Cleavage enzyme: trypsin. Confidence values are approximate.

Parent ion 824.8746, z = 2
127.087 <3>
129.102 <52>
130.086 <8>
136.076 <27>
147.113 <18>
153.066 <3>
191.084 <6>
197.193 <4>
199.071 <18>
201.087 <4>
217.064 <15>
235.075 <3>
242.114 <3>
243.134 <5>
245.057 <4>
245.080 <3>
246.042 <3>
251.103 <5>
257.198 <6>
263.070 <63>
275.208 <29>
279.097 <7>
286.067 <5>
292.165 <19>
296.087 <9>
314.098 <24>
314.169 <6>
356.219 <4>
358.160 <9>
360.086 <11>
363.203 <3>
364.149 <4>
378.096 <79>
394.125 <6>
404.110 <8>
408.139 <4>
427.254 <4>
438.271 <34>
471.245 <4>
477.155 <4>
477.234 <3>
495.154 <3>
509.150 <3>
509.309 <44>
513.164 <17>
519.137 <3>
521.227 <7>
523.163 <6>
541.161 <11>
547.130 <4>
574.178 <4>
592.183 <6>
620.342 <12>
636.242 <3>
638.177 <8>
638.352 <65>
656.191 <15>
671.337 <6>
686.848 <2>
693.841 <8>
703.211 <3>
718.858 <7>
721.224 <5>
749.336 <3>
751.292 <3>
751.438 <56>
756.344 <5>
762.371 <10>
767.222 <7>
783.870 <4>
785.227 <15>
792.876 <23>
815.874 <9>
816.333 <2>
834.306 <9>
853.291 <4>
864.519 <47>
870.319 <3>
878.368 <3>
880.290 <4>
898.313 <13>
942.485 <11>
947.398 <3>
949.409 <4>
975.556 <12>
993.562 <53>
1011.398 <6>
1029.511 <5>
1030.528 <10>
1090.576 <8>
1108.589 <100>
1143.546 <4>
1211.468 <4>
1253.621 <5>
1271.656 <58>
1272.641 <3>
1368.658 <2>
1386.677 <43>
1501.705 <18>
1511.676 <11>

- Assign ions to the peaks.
  147.113 y1 +K, 275.208 y2 +K, 438.271 y3 +Y, 509.309 y4 +A, 638.352 y5 +E, 751.438 y6 +I, 864.519 y7 +L, 993.562 y8 +E, 1108.589 y9 +D, 1271.656 y10 +Y, 1386.677 y11 +D, 693.841 y11++, 1501.705 y12 +D, 263.070 b2 +M[Oxidation]D, 378.096 b3 +D, 541.161 b4 +Y, 656.191 b5 +D, 785.227 b6 +E, 898.313 b7 +L, 1011.398 b8 +I, 1211.468 b10 +EA, 129.102 y1-H2O, 130.086 y1-NH3, 257.198 y2-H2O, 620.342 y5-H2O, 975.556 y8-H2O, 1090.576 y9-H2O, 1368.658 y11-H2O, 199.071 b2-CH4SO, 245.057 b2-H2O, 314.098 b3-CH4SO, 360.086 b3-H2O, 638.177 b5-H2O, 767.222 b6-H2O, 947.398 b8-CH4SO, 235.075 a2, 513.164 a4, 870.319 a7, 792.876 parent-CH4SO++, 815.874 parent-H2O++, 201.087 int. EA, 243.134 int. EL, 251.103 int. DY-CO, 279.097 int. DY, 292.165 int. YK, 314.169 int. IEA, 356.219 int. ELI, 358.160 int. DEL, 363.203 int. AYK, 364.149 int. EAY, 394.125 int. DDY, 408.139 int. YDE, 427.254 int. LIEA, 471.245 int. DELI, 477.234 int. IEAY, 509.150 int. DDYD, 521.227 int. YDEL, 136.076 imm. Y

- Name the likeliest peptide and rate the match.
  M[Oxidation]DDYDELIEAYKK, almost certain, 99%

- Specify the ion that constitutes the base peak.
  m/z 1108.589 is assigned as y9, that is, the last 9 residues (DELIEAYKK), charge 1+.

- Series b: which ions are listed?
  b2, b3, b4, b5, b6, b7, b8 and b10.